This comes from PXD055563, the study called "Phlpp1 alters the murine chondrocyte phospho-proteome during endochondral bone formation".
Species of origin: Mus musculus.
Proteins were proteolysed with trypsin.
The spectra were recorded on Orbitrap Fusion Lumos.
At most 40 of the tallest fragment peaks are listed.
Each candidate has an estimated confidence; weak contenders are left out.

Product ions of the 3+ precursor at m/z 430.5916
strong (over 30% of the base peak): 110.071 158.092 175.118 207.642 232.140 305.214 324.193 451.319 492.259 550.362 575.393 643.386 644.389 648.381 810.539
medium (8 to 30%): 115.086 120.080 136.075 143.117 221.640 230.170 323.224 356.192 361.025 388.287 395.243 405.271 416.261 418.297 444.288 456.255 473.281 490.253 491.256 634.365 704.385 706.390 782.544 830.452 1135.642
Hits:
1. (tmtpro)-RAN(deam)GIQGLR, probability 55%
Neutral mass: 1288.753 Da
Peak identities:
- 158.092: y1-NH3
- 175.118: y1
- 305.214: tag ion
- 324.193: b3++
- 356.192: int. GIQG
- 456.255: y4-NH3
- 473.281: y4
- 643.386: y6